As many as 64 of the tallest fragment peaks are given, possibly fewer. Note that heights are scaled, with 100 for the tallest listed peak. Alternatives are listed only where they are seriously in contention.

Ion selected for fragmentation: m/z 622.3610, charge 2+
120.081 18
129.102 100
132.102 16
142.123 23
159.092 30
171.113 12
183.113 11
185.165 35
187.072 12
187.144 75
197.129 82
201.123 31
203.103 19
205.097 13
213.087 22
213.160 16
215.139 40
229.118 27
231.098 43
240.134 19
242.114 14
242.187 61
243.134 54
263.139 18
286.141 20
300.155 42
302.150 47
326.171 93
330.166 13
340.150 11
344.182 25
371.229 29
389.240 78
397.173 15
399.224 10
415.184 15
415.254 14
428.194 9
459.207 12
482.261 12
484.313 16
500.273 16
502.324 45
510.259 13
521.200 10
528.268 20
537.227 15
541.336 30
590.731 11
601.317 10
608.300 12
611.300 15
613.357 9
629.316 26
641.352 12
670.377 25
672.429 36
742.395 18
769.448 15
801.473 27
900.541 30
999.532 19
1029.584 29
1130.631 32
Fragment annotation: y_1 = 132.102, y_3 = 389.240, y_4 = 502.324, y_6 = 672.429, y_7 = 801.473, y_8 = 900.541, y_9 = 1029.584, y_10 = 1130.631, b_2 = 215.139, b_3 = 344.182, b_6 = 629.316, b_7 = 742.395, y_2-H2O = 243.134, y_3-H2O = 371.229, y_4-H2O = 484.313, b_2-H2O = 197.129, b_3-H2O = 326.171, b_6-H2O = 611.300, a_2 = 187.144, a_6 = 601.317, prec-H2O^2 = 613.357, internal-GI = 171.113, internal-EG = 187.072, internal-EV-CO = 201.123, internal-TE-CO = 203.103, internal-TE-H2O = 213.087, internal-EV = 229.118, internal-TE = 231.098, internal-LK = 242.187, internal-VEG = 286.141, internal-EGI = 300.155, internal-TEV = 330.166, internal-VEGI = 399.224, internal-EVEG = 415.184, internal-TEVE = 459.207
First choice: ITEVEGILKEL
Confidence in the match: 99%
Runners-up: n/a
Modified residues: none
Molecular formula: C56H98N12O19
Share of listed intensity explained: 65%
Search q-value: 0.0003
Protein: CDK5RAP3 protein homolog (cdkr-3, Q9U2Y2)
Location: 379-389
Protein's organism: Caenorhabditis elegans
Precursor neutral mass: 1242.707 Da

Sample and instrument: Sample species: Caenorhabditis elegans. Sample details: strain: syp-4::ha(ie29); gfp::cosa-1(meIs8); genotype: HA-tagged SYP-4, GFP-tagged COSA-1; material: meiotic nuclei from germline; time: young adult (48 hours after L1); medium: peptone-enriched nematode growth medium with E. coli OP50; treatment: bait: anti-HA antibody (SYP-4::HA); extract: anti-HA immunoprecipitation, in-gel digestion. Protease for the digest: chymotrypsin.